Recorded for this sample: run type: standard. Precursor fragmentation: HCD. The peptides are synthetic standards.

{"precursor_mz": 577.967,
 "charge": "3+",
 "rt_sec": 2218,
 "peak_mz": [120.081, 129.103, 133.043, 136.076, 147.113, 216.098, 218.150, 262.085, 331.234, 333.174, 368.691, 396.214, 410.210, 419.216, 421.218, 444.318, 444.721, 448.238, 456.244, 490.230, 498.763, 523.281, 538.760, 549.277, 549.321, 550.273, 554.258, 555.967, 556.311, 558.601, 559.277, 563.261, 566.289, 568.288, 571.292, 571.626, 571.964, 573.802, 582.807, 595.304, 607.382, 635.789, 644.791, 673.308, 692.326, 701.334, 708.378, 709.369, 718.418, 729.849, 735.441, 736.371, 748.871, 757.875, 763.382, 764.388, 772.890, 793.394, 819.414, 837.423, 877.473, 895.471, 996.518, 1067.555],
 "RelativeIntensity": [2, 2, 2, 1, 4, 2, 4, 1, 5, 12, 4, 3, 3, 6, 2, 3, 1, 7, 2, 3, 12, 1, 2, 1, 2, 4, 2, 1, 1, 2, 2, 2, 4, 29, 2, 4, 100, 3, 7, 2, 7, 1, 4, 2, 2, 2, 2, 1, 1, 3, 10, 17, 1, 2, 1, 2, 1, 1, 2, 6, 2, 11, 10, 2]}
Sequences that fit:
  RYTFPATC[+57.0215]QYILAK (0.99)
Modified residues: carbamidomethylation on C8
Molecular formula: C80H122N20O21S
Matched intensity: 87%
Bonds covered: 11 of 13
Measured neutral mass: 1730.879 Da
Stretches of unproven order: R1-T3
Matched peaks:
  571.964 p-H2O³⁺
  568.288 b4
  736.371 b6
  333.174 b5²⁺
  498.763 y8²⁺
  895.471 y7
  996.518 y8
  735.441 y6
  582.807 y10²⁺
  607.382 y5
  448.238 y7²⁺
  419.216 b7²⁺
  837.423 b7
  331.234 y3
  550.273 b4-H2O
  368.691 b6²⁺
  644.791 b10²⁺
  218.150 y2
  147.113 y1
  410.210 b7-H2O²⁺
  573.802 y10-H2O²⁺
  444.318 y4
  490.230 b8-H2O²⁺
  563.261 b9²⁺
  133.043 Imm-C(cam)
  1067.555 y9
  701.334 b11²⁺
  421.218 b3
  819.414 b7-H2O
  692.326 b11-H2O²⁺
  120.081 Imm-F
  708.378 a6
  129.103 y1-H2O
  757.875 b12²⁺
  554.258 b9-H2O²⁺
  718.418 y6-NH3
  635.789 b10-H2O²⁺
  748.871 b12-H2O²⁺
  793.394 b13²⁺
  262.085 int TC[+57.0215]
  136.076 Imm-Y